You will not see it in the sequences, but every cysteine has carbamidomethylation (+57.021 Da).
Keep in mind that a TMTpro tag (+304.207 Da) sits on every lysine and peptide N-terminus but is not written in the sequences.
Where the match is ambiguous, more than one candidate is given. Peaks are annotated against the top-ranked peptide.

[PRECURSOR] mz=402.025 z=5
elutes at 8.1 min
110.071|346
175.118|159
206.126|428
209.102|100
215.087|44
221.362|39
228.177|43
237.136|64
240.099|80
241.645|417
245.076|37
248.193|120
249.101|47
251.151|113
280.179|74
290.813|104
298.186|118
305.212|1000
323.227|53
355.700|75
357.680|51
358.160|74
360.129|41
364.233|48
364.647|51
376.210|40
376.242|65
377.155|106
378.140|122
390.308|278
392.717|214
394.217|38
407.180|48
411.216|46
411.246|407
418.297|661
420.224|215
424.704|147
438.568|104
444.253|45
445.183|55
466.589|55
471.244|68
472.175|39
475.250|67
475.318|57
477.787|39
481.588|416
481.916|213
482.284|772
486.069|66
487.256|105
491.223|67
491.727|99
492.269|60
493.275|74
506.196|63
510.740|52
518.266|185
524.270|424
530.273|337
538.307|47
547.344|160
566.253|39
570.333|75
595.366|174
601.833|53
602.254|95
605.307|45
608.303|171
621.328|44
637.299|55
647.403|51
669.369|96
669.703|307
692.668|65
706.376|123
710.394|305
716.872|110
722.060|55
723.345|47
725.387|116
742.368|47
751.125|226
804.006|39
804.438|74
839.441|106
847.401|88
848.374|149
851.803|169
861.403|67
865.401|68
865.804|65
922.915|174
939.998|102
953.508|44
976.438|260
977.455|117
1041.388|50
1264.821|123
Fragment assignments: 175.12 (y1); 411.25 (y3); 206.13 (y3++); 482.28 (y4); 241.65 (y4++); 595.37 (y5); 298.19 (y5++); 710.39 (y6); 355.70 (y6++); 839.44 (y7); 420.22 (y7++); 601.83 (y10++); 487.26 (y12+++); 530.27 (y13+++); 418.30 (b1); 547.34 (b2); 804.44 (b4); 706.38 (b9++); 394.22 (y3-NH3); 411.22 (y7-H2O++); 390.31 (a1); 647.40 (a3); 669.37 (p+++); 358.16 (internal LED); 364.23 (internal HLL); 471.24 (internal LLED); 493.28 (internal EHLL); 110.07 (Imm-H); 305.21 (intact tag)
Top candidate: LEQEHLLEDIAHVR [99%]
Monoisotopic mass: 2005.0917 Da; Share of listed intensity explained: 49%; Species: Homo sapiens; Neutral mass: 2005.089 Da; Order not fixed by the main ion series: Q3-E4, H5-L7, H12-V13

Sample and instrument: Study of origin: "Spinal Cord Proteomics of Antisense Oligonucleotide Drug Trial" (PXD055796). Organism(s): Homo sapiens. Experimental condition: run type: fraction series; material: spinal cord tissue; extract: high-pH reversed-phase peptide fraction; fraction: 58. Proteins were cut into peptides with trypsin. Instrument and fragmentation method: Orbitrap Astral, HCD.